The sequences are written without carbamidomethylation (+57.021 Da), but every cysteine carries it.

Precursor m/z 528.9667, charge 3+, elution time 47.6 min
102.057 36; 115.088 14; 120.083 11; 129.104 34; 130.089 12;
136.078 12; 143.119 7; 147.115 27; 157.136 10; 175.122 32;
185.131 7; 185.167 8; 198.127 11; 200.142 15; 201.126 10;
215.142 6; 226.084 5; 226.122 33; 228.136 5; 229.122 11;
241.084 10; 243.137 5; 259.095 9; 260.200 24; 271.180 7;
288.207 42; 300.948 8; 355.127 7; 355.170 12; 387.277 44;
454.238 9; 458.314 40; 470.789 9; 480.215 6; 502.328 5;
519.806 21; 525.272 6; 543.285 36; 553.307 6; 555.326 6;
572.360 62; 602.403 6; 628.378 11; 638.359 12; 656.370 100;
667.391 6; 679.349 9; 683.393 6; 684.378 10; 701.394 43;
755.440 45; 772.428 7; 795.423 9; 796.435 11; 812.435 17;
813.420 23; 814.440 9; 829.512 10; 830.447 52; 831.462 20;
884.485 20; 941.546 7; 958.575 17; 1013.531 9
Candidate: KGVEELVEENAVLR [0.99]
Mods: none; Theoretical neutral mass: 1583.8519 Da; Precursor error: +16.6 ppm; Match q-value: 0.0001
Fragment ions: 102.057 (Imm-E), 175.122 (y1), 201.126 (int. VE-CO), 215.142 (int. EL-CO), 229.122 (int. VE), 241.084 (int. EE-H2O), 243.137 (int. EL), 259.095 (int. EE), 271.180 (y2-NH3), 288.207 (y2), 387.277 (y3), 458.314 (y4), 525.272 (b5-H2O), 543.285 (b5), 572.360 (y5), 628.378 (a6), 638.359 (b6-H2O), 656.370 (b6), 683.393 (y6-H2O), 684.378 (y6-NH3), 755.440 (b7), 812.435 (y7-H2O), 813.420 (y7-NH3), 830.447 (y7), 884.485 (b8), 1013.531 (b9)

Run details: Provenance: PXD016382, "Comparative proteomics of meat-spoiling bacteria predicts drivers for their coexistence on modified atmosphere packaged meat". Sample conditions: material: bacterial cells; medium: meat simulation medium; time: exponential growth phase. Proteolysis: trypsin. Instrument: Q Exactive HF-X; fragmentation: HCD.